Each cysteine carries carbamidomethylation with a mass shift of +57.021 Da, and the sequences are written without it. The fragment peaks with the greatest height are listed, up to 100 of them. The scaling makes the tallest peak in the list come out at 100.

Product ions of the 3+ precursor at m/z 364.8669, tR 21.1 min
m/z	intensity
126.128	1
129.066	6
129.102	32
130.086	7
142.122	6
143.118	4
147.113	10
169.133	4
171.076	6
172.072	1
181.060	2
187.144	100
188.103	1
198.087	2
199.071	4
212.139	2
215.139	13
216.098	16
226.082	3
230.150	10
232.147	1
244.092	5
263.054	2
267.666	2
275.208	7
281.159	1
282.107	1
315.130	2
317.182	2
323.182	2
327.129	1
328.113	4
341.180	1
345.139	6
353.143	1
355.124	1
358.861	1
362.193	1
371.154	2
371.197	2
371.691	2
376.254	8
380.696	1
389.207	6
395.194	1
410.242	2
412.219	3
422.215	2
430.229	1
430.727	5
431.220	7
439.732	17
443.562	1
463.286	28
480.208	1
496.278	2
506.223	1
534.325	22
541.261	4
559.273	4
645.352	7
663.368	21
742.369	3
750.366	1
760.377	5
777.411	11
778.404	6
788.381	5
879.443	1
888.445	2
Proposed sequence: TLTNEASTKK
Reliability: 99%
Precursor error: -3.1 ppm; Matched intensity: 83%; From protein: Beta-1,4-galactosyltransferase 4 (B4GALT4, O60513); Species: Homo sapiens
Ions assigned:
- a2, 187.144
- y1-H2O, 129.102
- y4, 463.286
- y5, 534.325
- y6, 663.368
- y8²⁺, 439.732
- internal TN, 216.098
- b2, 215.139
- y7, 777.411
- y1, 147.113
- internal TK, 230.150
- y3, 376.254
- y1-NH3, 130.086
- y2, 275.208
- y8-NH3²⁺, 431.220
- y6-H2O, 645.352
- y7²⁺, 389.207
- internal TNE, 345.139
- y8-H2O²⁺, 430.727
- y7-NH3, 760.377
- internal NE, 244.092
- b5, 559.273
- b5-H2O, 541.261
- internal NE-H2O, 226.082
- b4-H2O, 412.219
- internal NEA, 315.130
- internal TK-H2O, 212.139
- y5²⁺, 267.666
- y6-H2O²⁺, 323.182
- internal TN-H2O, 198.087
- internal STK, 317.182
- y9²⁺, 496.278
- y7-NH3²⁺, 380.696
- internal TN-CO, 188.103
- y4²⁺, 232.147
- precursor-H2O³⁺, 358.861
- b4, 430.229
- internal TNE-H2O, 327.129

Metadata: The sample material stems from Homo sapiens. Proteolysis was carried out with trypsin. Which fragmentation method? HCD.